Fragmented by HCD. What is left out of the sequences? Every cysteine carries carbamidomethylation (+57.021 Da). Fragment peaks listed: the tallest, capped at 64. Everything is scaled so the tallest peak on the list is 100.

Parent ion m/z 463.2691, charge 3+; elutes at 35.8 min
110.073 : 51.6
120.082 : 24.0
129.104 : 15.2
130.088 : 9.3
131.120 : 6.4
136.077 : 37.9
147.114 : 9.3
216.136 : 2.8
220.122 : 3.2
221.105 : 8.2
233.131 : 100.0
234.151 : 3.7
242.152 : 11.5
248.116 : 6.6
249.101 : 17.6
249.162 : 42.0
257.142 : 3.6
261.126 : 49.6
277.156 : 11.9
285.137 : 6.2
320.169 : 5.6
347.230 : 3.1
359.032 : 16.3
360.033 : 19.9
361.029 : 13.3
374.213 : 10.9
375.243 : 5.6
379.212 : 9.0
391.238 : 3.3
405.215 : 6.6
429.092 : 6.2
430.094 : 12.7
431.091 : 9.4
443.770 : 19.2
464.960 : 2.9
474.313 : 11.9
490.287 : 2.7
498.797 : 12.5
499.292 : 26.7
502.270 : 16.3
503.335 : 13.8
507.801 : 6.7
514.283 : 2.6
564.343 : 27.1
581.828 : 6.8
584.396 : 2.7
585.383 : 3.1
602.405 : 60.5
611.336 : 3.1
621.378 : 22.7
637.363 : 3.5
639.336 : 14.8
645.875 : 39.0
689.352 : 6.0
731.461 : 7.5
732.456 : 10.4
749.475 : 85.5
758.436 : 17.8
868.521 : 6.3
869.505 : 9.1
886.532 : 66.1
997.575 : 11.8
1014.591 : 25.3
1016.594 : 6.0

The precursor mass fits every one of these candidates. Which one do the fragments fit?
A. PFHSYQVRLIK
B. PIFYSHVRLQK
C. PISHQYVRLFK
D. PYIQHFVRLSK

D

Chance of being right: 0.99
Fragment assignments: 147.114 [y1] | 347.230 [y3] | 503.335 [y4] | 602.405 [y5] | 749.475 [y6] | 375.243 [y6^2] | 886.532 [y7] | 443.770 [y7^2] | 1014.591 [y8] | 507.801 [y8^2] | 564.343 [y9^2] | 645.875 [y10^2] | 261.126 [b2] | 374.213 [b3] | 502.270 [b4] | 639.336 [b5] | 320.169 [b5^2] | 129.104 [y1-H2O] | 130.088 [y1-NH3] | 216.136 [y2-H2O] | 584.396 [y5-H2O] | 585.383 [y5-NH3] | 731.461 [y6-H2O] | 868.521 [y7-H2O] | 869.505 [y7-NH3] | 997.575 [y8-NH3] | 498.797 [y8-H2O^2] | 499.292 [y8-NH3^2] | 637.363 [y10-NH3^2] | 233.131 [a2] | 611.336 [a5] | 242.152 [int(IQ)] | 249.162 [int(YI-CO)] | 257.142 [int(HF-CO)] | 277.156 [int(YI)] | 285.137 [int(HF)] | 379.212 [int(IQH)] | 405.215 [int(YIQ)] | 110.073 [imm H] | 120.082 [imm F] | 136.077 [imm Y]